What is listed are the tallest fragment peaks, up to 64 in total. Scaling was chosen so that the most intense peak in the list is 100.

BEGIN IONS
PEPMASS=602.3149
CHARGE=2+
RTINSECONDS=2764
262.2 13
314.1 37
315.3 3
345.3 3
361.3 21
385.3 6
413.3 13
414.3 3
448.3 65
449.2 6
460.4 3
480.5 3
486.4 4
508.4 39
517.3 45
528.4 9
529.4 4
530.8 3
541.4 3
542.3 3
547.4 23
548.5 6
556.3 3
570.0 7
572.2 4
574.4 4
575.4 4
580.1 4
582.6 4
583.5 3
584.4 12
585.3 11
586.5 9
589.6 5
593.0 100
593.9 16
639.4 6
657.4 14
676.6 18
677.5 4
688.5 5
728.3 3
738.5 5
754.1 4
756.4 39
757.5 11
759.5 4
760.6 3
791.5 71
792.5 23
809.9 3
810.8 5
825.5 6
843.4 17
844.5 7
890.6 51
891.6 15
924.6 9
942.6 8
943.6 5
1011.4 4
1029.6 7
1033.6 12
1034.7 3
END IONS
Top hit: GLE(me)VDEVSVSR 90%
Theoretical neutral mass: 1202.6143 Da; Precursor error: +0.8 ppm; Matched intensity: 83%; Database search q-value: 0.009
Assigned peaks:
593.0 → prec-H2O++
791.5 → y7+
448.3 → y4+
890.6 → y8+
517.3 → y9++
508.4 → y9-H2O++
756.4 → b7+
314.1 → b3+
792.5 → y7+ iso1
547.4 → y5+
361.3 → y3+
676.6 → y6+
843.4 → b8+
891.6 → y8+ iso1
657.4 → b6+
413.3 → b4+
262.2 → y2+
1033.6 → y9+
757.5 → b7+ iso1
924.6 → b9-H2O+
528.4 → b5+
942.6 → b9+
1029.6 → b10+
844.5 → b8+ iso1
449.2 → y4+ iso1
548.5 → y5+ iso1
639.4 → b6-H2O+
385.3 → a4+
825.5 → b8-H2O+
738.5 → b7-H2O+
943.6 → b9+ iso1
677.5 → y6+ iso1
1034.7 → y9+ iso1
414.3 → b4+ iso1

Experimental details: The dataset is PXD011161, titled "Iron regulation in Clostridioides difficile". The sample was obtained from Clostridioides difficile 050-P50-2011. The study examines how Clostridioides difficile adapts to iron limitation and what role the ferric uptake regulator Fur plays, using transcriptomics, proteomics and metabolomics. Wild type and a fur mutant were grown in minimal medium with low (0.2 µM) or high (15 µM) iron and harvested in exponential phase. Recorded for this sample: material: cells (cytoplasmic proteome); genotype: wild type; treatment: high iron; dose: 15 µM iron; time: exponential growth phase; medium: Clostridium difficile minimal medium (CDMM). The protein sample was treated with trypsin for digestion. For these measurements the instrument was LTQ Orbitrap Elite and fragmentation was done by CID. The fragment scans are low resolution (about ±0.5 m/z).